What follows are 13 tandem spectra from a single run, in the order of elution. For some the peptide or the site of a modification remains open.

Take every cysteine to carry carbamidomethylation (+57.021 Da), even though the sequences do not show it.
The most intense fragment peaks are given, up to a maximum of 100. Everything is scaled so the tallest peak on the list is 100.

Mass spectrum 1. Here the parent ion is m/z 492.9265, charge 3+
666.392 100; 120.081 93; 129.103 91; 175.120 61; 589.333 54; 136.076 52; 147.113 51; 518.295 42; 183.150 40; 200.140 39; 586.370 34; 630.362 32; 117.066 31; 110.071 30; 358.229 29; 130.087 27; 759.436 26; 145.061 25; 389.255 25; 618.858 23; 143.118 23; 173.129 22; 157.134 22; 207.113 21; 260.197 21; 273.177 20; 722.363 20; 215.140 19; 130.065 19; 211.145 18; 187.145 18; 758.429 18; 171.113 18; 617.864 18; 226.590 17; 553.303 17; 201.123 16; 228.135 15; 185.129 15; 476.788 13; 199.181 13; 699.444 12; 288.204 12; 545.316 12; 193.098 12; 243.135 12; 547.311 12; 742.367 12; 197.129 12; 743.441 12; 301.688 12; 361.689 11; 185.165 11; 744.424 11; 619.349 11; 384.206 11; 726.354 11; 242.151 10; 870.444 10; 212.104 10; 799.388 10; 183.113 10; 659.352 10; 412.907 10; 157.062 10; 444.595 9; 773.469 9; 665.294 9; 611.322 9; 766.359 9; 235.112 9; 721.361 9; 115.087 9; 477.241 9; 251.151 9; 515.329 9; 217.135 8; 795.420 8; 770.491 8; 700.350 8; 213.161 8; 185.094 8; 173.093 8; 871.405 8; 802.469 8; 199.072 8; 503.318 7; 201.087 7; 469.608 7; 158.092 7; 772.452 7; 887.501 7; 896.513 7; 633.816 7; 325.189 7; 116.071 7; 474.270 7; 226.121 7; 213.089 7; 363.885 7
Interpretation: PILNDEEYDKLK, near certain
Explained peaks:
ion	m/z
y(5)	666.392
y(1)-H2O	129.103
imm. Y	136.076
y(1)	147.113
a(2)	183.150
y(1)-NH3	130.087
y(2)	260.197
b(2)	211.145
b(5)	553.303
y(6)	795.420
y(4)	503.318
y(10)++	633.816

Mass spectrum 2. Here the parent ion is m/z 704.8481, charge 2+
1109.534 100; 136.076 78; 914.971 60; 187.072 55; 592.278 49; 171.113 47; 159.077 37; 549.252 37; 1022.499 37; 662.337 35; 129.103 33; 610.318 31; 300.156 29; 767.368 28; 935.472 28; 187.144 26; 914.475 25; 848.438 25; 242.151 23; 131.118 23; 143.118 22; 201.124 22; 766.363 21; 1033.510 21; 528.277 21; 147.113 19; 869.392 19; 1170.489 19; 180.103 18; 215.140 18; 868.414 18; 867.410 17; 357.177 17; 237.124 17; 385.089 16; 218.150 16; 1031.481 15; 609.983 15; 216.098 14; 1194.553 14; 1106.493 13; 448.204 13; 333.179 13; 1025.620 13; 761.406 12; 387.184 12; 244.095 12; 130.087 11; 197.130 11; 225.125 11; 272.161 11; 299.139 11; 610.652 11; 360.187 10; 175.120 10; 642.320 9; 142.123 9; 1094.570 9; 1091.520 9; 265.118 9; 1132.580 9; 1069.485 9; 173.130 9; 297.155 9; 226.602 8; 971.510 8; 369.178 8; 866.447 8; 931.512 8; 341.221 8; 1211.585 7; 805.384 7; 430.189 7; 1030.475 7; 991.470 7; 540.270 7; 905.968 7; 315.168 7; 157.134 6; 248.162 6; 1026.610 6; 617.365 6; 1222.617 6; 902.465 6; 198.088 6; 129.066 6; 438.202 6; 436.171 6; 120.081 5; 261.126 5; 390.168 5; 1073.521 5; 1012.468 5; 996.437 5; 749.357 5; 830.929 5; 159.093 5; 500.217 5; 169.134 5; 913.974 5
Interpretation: DAISSSSVITDDAK, near certain
Explained peaks:
ion	m/z
y(11)	1109.534
b(2)	187.072
a(2)	159.077
y(5)	549.252
y(10)	1022.499
y(6)	662.337
y(1)-H2O	129.103
b(3)	300.156
y(9)	935.472
y(8)	848.438
y(2)-NH3	201.124
y(1)	147.113
y(2)	218.150
y(4)	448.204
y(3)	333.179
y(7)	761.406
y(1)-NH3	130.087
a(3)	272.161
y(11)-H2O	1091.520
b(4)-H2O	369.178
y(3)-H2O	315.168
y(12)	1222.617

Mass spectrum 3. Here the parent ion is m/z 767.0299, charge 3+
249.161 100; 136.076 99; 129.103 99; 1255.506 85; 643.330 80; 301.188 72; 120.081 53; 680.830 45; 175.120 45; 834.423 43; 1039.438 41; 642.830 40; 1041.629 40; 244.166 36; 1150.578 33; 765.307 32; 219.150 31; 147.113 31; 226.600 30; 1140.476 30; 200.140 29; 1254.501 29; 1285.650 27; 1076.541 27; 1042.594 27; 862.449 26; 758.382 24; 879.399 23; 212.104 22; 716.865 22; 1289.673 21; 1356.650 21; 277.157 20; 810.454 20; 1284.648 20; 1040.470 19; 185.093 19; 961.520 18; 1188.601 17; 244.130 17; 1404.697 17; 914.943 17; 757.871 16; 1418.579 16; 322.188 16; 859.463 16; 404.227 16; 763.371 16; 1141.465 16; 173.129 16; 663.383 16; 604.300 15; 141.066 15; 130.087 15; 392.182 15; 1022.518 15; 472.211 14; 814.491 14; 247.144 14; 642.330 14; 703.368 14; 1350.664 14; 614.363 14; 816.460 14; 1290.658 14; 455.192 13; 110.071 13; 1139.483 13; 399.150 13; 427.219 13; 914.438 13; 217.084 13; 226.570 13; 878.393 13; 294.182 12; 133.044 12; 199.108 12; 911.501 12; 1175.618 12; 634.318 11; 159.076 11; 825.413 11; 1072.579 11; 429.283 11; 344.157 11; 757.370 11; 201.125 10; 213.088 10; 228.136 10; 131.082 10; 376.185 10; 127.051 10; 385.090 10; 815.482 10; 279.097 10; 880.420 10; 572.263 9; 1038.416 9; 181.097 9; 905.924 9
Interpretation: GTANQCPTIDGGSETFSFKPGK, near certain
Explained peaks:
ion	m/z
y(1)-H2O	129.103
y(3)	301.188
imm. F	120.081
y(16)++	834.423
y(1)	147.113
b(3)-H2O	212.104
y(13)	1356.650
y(7)	810.454
y(17)++ iso1	914.943
y(6)	663.383
b(2)-H2O	141.066
y(1)-NH3	130.087
b(5)-NH3	455.192
y(17)++	914.438
imm. C(cam)	133.044
y(8)	911.501
b(2)	159.076
y(16)-H2O++	825.413
y(4)	429.283
b(4)	344.157
a(2)	131.082
y(17)-NH3++	905.924

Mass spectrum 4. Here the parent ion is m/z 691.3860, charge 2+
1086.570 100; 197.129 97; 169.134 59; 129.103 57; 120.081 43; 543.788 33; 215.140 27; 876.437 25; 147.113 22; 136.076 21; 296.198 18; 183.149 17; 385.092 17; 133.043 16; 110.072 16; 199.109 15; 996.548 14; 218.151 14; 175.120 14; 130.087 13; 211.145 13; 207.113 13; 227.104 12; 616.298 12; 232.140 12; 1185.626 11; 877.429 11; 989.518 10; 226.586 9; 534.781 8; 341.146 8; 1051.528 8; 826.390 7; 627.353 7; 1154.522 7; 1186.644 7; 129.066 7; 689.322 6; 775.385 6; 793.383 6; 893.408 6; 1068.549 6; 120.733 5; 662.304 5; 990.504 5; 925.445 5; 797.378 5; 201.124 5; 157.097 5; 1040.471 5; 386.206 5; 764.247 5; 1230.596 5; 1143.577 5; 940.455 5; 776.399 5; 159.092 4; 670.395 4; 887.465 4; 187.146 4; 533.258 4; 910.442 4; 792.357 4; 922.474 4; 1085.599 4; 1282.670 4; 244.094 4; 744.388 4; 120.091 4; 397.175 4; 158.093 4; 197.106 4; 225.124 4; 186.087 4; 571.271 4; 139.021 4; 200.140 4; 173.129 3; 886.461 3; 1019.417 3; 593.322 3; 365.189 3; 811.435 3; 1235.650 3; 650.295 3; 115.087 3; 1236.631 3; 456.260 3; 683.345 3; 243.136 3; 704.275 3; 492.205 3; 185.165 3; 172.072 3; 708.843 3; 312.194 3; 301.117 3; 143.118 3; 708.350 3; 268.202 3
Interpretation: VPVPLTLEQ(deam)QEK, very likely / VPVPLTLEQQ(deam)EK, long shot
The site of the modification is ambiguous.
Explained peaks, assuming the first:
ion	m/z
y(9)	1086.570
b(2)	197.129
a(2)	169.134
y(1)-H2O	129.103
y(9)++	543.788
internal-LT	215.140
y(7)	876.437
y(1)	147.113
b(3)	296.198
internal-PL-CO	183.149
y(1)-NH3	130.087
internal-PL	211.145
y(8)	989.518
y(9)-H2O++	534.781
y(6)	775.385
y(5)	662.304
y(3)-H2O	386.206
internal-LT-CO	187.146
y(4)	533.258
internal-LE-H2O	225.124
y(10)++	593.322
b(11)	1235.650
internal-LE	243.136
internal-PLT	312.194
a(3)	268.202

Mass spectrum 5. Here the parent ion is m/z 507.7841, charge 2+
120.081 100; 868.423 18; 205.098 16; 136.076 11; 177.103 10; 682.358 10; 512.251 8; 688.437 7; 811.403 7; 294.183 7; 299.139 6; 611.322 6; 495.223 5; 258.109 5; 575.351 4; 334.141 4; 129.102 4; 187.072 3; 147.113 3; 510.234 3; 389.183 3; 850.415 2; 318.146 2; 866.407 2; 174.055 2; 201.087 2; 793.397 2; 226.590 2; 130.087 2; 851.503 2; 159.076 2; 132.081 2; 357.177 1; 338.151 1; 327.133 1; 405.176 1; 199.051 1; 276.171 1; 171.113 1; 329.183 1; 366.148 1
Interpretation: YYLSVLTR, likely
Explained peaks:
ion	m/z
imm. Y	136.076
y(6)	688.437
a(2)	299.139
y(5)	575.351
y(7)	851.503
b(2)	327.133
y(2)	276.171

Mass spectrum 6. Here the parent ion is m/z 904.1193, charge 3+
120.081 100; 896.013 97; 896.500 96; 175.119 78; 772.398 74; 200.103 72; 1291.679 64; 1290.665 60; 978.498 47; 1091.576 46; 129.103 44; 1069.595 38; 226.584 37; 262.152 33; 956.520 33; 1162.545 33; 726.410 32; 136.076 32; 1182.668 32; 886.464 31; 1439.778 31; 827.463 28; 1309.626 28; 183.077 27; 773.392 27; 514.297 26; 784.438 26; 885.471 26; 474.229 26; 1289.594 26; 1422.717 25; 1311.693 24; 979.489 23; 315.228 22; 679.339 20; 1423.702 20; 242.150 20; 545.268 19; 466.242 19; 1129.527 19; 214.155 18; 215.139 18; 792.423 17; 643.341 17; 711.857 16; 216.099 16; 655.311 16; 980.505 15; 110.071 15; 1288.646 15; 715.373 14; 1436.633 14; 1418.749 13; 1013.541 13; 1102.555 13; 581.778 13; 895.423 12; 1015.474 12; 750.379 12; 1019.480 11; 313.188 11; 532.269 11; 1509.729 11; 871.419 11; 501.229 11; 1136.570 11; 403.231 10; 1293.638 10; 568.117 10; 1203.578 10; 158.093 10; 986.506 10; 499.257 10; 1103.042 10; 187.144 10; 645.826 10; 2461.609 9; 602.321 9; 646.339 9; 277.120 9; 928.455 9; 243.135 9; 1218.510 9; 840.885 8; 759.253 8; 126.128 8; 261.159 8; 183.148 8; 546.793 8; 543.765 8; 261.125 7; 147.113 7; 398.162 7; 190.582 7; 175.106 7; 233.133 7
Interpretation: NSSLRPTN(deam)GYAFISTSQIGGLAPDSR, likely / N(deam)SSLRPTNGYAFISTSQIGGLAPDSR, long shot
The site of the modification is ambiguous.
Explained peaks, assuming the first:
ion	m/z
imm. F	120.081
y(1)	175.119
y(8)	772.398
y(2)	262.152
b(11)	1162.545
imm. Y	136.076
b(12)	1309.626
y(9)	885.471
y(4)	474.229
b(13)	1422.717
internal-GLA	242.150
y(5)	545.268
b(13)++	711.857
b(12)++	655.311
y(13)	1288.646
y(7)	715.373
y(10)	1013.541
b(11)++	581.778
y(20)-H2O++	1019.480
b(14)	1509.729
b(8)	871.419
y(1)-NH3	158.093
b(9)	928.455
b(16)-NH3++	840.885

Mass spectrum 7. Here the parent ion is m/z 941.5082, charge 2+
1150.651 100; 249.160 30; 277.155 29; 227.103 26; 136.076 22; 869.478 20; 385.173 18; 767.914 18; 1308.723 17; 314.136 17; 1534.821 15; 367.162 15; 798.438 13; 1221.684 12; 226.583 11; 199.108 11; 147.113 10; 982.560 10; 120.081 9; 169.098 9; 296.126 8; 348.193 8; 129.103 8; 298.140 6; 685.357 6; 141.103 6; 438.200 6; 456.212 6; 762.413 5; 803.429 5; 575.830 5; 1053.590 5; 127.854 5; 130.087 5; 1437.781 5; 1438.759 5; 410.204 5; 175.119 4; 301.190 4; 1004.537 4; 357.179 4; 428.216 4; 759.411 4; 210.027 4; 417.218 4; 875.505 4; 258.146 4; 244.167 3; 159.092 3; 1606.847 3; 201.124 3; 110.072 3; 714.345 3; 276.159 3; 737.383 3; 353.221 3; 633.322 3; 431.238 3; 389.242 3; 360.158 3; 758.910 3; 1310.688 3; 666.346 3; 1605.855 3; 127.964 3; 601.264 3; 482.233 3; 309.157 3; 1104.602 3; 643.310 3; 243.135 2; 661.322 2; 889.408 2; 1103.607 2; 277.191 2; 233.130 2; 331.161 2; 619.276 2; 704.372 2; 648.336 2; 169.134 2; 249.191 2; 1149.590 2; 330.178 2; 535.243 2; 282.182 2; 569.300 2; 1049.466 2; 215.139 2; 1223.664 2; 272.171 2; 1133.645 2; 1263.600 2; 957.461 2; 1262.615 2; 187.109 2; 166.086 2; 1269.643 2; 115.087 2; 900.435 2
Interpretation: LYAPESAPALALN(-nh3)AQIEK, toss-up / LYAPESAPALALNAQ(-nh3)IEK, long shot
The site of the modification is ambiguous.
Explained peaks, assuming the first:
ion	m/z
y(11)	1150.651
a(2)	249.160
b(2)	277.155
internal-PE	227.103
imm. Y	136.076
y(8)	869.478
internal-APES	385.173
y(15)++	767.914
y(13)	1308.723
internal-PES	314.136
y(15)	1534.821
y(7)	798.438
y(12)	1221.684
internal-PE-CO	199.108
y(1)	147.113
y(9)	982.560
internal-AP	169.098
internal-PES-H2O	296.126
b(3)	348.193
y(1)-H2O	129.103
internal-APE	298.140
y(6)	685.357
internal-AP-CO	141.103
y(16)++	803.429
y(11)++	575.830
y(10)	1053.590
y(1)-NH3	130.087
y(14)	1437.781
internal-LN(-nh3)AQ	410.204
y(15)-H2O++ iso1	759.411
y(2)-H2O	258.146
b(16)	1606.847
b(7)-H2O	714.345
y(2)	276.159
internal-APAL	353.221
a(6)	633.322
y(3)	389.242
y(15)-H2O++	758.910
y(16)	1605.855
b(6)-H2O	643.310
internal-IE	243.135
b(6)	661.322
b(3)-H2O	330.178
internal-PAL	282.182
internal-IE-CO	215.139

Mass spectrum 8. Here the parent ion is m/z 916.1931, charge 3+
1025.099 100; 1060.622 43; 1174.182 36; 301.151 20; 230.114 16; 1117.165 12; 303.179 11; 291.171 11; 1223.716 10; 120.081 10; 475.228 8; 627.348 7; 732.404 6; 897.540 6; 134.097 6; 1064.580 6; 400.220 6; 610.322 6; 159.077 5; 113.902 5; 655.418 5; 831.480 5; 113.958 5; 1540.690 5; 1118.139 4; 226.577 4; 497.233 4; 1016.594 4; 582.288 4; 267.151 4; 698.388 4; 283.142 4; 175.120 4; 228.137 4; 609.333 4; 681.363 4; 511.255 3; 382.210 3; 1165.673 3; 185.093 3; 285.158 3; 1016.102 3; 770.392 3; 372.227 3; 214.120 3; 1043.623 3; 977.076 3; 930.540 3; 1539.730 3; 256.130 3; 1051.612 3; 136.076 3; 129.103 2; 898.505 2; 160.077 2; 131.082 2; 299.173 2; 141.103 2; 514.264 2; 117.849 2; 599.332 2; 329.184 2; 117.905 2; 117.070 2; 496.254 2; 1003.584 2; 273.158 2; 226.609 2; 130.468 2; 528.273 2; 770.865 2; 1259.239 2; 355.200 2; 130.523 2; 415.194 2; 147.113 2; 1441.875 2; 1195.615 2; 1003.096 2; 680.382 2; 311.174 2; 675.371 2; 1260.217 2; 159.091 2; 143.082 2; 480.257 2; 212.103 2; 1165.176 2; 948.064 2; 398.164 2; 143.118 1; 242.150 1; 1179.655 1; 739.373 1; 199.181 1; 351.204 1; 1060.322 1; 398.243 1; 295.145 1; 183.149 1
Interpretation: SAAAVNLAPGTPVRPTSILVVGATGTLGR, near certain
Explained peaks:
ion	m/z
y(21)++	1025.099
y(22)++	1060.622
y(24)++	1174.182
b(4)	301.151
b(3)	230.114
y(23)++	1117.165
y(25)++	1223.716
b(7)	627.348
y(8)	732.404
y(18)++	897.540
b(5)	400.220
b(7)-NH3	610.322
b(2)	159.077
y(9)	831.480
b(6)-NH3	497.233
y(21)-NH3++	1016.594
b(8)	698.388
b(4)-H2O	283.142
y(1)	175.120
internal-NL	228.137
b(7)-H2O	609.333
b(8)-NH3	681.363
b(5)-H2O	382.210
y(24)-NH3++	1165.673
internal-AVN	285.158
y(21)-H2O++	1016.102
a(5)	372.227
internal-VN	214.120
y(11)	1043.623
y(10)	930.540
internal-PGT	256.130
y(22)-H2O++	1051.612
a(2)	131.082
internal-NLA	299.173
b(6)	514.264
internal-VGAT	329.184
b(6)-H2O	496.254
a(4)	273.158
y(26)++	1259.239
internal-GTPV	355.200
b(8)-H2O	680.382
internal-AA	143.082
b(3)-H2O	212.103
y(24)-H2O++	1165.176
y(19)++	948.064
internal-AAV	242.150
internal-AVNL	398.243

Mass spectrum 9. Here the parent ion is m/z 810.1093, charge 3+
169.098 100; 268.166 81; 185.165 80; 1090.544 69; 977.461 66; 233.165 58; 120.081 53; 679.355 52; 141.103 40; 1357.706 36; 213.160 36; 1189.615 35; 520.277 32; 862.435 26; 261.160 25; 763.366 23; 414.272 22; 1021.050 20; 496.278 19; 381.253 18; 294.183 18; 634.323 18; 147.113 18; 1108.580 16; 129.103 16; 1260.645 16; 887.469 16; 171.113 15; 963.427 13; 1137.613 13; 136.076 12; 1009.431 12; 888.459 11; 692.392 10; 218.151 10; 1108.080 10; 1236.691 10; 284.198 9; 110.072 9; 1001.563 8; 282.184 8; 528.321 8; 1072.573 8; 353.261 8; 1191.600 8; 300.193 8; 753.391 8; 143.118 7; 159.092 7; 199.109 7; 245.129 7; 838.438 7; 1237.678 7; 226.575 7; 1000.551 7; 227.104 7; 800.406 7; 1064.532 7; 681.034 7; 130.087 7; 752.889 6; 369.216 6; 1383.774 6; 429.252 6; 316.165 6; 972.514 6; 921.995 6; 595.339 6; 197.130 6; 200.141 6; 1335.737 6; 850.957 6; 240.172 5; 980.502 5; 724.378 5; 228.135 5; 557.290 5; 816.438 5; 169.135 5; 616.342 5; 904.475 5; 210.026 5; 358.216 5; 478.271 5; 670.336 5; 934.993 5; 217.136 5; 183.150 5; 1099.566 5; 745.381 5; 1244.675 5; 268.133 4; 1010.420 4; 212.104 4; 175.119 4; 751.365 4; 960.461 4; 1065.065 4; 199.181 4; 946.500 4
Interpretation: LVSSPTSSGLYVVHIAAEMAPVAK isolated at M+1, near certain
Explained peaks:
ion	m/z
internal-APV	268.166
a(2)	185.165
b(2)	213.160
y(4)	414.272
y(20)++	1021.050
y(1)	147.113
y(22)++ iso1	1108.580
y(1)-H2O	129.103
y(9)	887.469
y(11)	1137.613
imm. Y	136.076
y(2)	218.151
y(22)++	1108.080
y(12)	1236.691
imm. H	110.072
y(10) iso1	1001.563
b(3)-H2O	282.184
b(3)	300.193
y(10)	1000.551
y(1)-NH3	130.087
b(4)-H2O	369.216
y(19)++	972.514
y(18)++	921.995
y(2)-H2O	200.141
y(13)	1335.737
y(8)	816.438
y(6)	616.342
y(22)-NH3++	1099.566

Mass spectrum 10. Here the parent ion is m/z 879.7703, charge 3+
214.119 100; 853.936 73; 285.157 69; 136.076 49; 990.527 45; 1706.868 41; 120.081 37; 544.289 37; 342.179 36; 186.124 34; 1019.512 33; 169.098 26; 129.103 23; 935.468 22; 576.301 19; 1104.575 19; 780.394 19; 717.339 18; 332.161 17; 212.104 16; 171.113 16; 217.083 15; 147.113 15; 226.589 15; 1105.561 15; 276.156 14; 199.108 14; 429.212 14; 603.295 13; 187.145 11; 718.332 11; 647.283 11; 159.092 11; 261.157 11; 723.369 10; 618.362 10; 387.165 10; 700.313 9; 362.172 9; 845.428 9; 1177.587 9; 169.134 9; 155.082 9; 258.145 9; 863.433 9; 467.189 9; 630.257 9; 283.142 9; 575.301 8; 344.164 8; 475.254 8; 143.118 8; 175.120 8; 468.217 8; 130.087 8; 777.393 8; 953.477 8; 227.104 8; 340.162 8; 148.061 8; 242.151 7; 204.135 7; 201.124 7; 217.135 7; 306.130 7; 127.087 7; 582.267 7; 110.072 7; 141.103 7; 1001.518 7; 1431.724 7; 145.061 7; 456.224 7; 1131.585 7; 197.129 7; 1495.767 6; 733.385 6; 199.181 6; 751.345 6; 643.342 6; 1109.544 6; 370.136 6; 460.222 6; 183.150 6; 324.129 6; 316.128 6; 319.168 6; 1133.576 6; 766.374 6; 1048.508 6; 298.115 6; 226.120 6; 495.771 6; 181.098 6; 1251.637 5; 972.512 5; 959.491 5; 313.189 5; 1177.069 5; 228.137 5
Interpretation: (carb)-GLAGSGNPAYPGGPFFNPLGFGKDEK, very likely
Explained peaks:
ion	m/z
b(2)	214.119
y(16)++	853.936
b(3)	285.157
imm. Y	136.076
y(9)	990.527
y(16)	1706.868
imm. F	120.081
b(4)	342.179
a(2)	186.124
y(19)++	1019.512
internal-PA	169.098
y(1)-H2O	129.103
y(17)++	935.468
y(5)	576.301
y(10)	1104.575
y(7)	780.394
internal-PAY	332.161
internal-NP	212.104
internal-LG	171.113
y(1)	147.113
y(2)	276.156
b(5)	429.212
internal-PFFNP	603.295
y(6)	723.369
y(16)-NH3++	845.428
internal-PG	155.082
y(2)-H2O	258.145
internal-NPA	283.142
internal-LG-CO	143.118
b(6)-H2O	468.217
y(1)-NH3	130.087
internal-GNPA	340.162
internal-LAG	242.151
internal-PG-CO	127.087
b(7)-H2O	582.267
internal-PA-CO	141.103
internal-GS	145.061
internal-PGGPF	456.224
y(13)	1495.767
b(9)-NH3	751.345
internal-GSGN	316.128
y(9)++	495.771
y(11)	1251.637
y(9)-H2O	972.512
y(23)++	1177.069

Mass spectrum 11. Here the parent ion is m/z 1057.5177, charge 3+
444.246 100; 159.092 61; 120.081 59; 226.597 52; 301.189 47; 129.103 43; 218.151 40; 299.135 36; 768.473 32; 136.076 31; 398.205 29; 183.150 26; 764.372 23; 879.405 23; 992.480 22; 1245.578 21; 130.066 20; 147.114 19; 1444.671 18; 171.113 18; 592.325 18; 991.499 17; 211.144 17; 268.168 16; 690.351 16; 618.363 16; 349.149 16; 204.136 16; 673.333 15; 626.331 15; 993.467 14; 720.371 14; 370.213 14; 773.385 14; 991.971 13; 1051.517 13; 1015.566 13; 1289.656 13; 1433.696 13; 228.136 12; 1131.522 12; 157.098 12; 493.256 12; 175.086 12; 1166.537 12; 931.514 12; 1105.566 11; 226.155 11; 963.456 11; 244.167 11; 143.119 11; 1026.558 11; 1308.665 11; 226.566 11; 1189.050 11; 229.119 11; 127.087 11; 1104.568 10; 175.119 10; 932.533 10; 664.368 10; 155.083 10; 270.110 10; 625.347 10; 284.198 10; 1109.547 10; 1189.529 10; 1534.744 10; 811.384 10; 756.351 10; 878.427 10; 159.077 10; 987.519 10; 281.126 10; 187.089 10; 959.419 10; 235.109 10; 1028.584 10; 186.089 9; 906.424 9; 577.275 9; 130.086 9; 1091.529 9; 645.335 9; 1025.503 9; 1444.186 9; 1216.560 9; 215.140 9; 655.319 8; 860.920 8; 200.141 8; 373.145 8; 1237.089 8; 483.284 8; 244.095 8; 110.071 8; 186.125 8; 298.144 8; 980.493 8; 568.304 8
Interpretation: IGIPSNVLDFMFDWTGSDQDYPKVPEAK isolated at M+1, likely / IGIPSN(deam)VLDFMFDWTGSDQDYPKVPEAK, long shot
The 1 Da shift has two readings: isotope or deamidation.
Explained peaks, assuming the first:
ion	m/z
y(4)	444.246
imm. W	159.092
imm. F	120.081
y(1)-H2O	129.103
y(2)	218.151
internal-PSN	299.135
y(7)	768.473
imm. Y	136.076
internal-PSNV	398.205
y(17)++ iso1	992.480
y(1)	147.114
b(2)	171.113
internal-GIP	268.168
y(17)++	991.971
p-NH3+++	1051.517
y(11)	1289.656
y(13)	1433.696
a(2)	143.119
b(7)-NH3	664.368
b(3)	284.198
y(14)	1534.744
internal-PSN-H2O	281.126
y(1)-NH3	130.086
y(15)++	860.920
y(2)-H2O	200.141

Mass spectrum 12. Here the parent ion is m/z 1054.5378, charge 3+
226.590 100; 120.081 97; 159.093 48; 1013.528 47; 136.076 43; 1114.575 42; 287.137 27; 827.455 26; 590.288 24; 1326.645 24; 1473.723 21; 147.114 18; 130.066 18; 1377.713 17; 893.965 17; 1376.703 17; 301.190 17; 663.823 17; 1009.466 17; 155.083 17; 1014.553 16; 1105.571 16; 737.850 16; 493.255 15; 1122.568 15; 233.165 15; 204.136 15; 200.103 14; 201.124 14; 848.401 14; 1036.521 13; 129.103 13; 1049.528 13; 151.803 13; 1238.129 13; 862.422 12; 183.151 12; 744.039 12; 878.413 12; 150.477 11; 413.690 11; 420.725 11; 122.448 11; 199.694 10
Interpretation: N(deam)GRLAMFAM(ox)LGFFIQAYVTGEGPVENLAK, toss-up / N(deam)GRLAM(ox)FAMLGFFIQAYVTGEGPVENLAK, long shot
The site of the modification is ambiguous.
Explained peaks, assuming the first:
ion	m/z
imm. F	120.081
y(10)	1013.528
imm. Y	136.076
y(11)	1114.575
y(8)	827.455
b(11)++	590.288
b(12)	1326.645
b(13)	1473.723
y(1)	147.114
y(13) iso1	1377.713
y(13)	1376.703
b(12)++	663.823
b(9)	1009.466
internal-GP	155.083
internal-QA	200.103
y(2)-NH3	201.124
y(1)-H2O	129.103
b(8)	862.422

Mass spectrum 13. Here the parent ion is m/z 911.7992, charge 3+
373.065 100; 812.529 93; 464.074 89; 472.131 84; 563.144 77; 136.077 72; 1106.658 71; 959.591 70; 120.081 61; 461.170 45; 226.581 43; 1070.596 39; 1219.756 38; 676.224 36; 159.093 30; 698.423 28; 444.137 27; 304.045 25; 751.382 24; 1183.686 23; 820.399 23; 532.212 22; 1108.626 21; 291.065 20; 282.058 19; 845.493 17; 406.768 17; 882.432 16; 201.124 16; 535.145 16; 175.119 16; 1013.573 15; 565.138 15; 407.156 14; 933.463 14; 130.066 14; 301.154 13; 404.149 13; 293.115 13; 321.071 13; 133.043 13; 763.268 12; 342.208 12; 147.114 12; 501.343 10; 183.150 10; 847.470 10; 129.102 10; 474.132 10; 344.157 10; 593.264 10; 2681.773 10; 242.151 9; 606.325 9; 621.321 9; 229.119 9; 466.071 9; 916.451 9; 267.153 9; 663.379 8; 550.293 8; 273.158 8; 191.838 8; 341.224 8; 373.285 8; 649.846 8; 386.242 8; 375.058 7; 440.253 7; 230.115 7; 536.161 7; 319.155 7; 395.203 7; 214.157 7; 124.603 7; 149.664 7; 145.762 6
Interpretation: CCCVISGGVYENLLFFPTIQLIK isolated at M+2, very likely
Explained peaks:
ion	m/z
y(7)	812.529
imm. Y	136.077
y(9)	1106.658
y(8)	959.591
imm. F	120.081
y(10)	1219.756
y(7)++	406.768
internal-YEN	407.156
internal-SGGV	301.154
b(2)	321.071
a(1)	133.043
y(1)	147.114
y(4)	501.343
y(1)-H2O	129.102
y(3)	373.285
internal-PTIQ	440.253

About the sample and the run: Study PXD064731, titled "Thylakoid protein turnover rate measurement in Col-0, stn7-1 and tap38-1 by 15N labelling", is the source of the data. The specimen is from Arabidopsis thaliana. Thylakoid proteins reduced (TCEP), alkylated (iodoacetamide), trypsin in-solution digest, C18 desalting; nano-LC (Ultimate 3000, PepMap C18) on Orbitrap Exploris 240 with a long acetonitrile gradient; 15N metabolic labelling for turnover. The sample: strain: Col-0; genotype: wild type; treatment: 15N metabolic labelling. The peptides come from proteins digested with trypsin. Instrument: Orbitrap Exploris 240, HCD.